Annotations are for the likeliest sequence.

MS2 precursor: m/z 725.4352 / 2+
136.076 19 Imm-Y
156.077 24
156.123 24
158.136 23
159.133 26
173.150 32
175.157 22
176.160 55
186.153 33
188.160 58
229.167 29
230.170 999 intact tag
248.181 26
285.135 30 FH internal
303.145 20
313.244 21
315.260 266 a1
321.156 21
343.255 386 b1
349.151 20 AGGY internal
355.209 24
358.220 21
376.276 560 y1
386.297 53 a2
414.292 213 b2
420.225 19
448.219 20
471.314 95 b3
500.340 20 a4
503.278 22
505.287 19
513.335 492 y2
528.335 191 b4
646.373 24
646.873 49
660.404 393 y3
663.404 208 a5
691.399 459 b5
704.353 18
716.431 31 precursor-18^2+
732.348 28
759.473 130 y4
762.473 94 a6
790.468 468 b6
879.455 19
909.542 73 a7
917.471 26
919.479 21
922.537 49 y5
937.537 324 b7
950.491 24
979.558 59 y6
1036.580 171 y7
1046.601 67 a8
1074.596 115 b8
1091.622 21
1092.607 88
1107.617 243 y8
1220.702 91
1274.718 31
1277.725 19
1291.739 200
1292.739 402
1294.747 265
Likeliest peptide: [TMT6plex]-LAGGYVFHK[TMT6plex] [almost certain, 99%]
Modified residues: a TMT 6/10/11-plex tag on the N-terminus and a TMT 6/10/11-plex tag on K9
Chemical formula: C64[13C]8H110N14[15N]2O15
Explained intensity: 77%
Protein match: Muscle LIM protein Mlp84B (Mlp84B, Q24400)
Protein positions: 26-34
Precursor neutral mass: 1448.856 Da
Order not shown by the fragments: none

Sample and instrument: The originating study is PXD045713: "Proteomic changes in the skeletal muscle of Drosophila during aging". Origin (species): Drosophila melanogaster. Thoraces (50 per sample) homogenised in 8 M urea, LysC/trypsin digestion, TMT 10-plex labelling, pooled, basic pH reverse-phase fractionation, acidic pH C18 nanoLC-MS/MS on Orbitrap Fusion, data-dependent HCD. The sample: run type: fraction series; strain: w1118; material: thorax (skeletal muscle), male; mixed conditions: age 1 week and 8 weeks; fraction: 14. Protease used: trypsin. Precursors were fragmented using HCD; instrument: Orbitrap Fusion.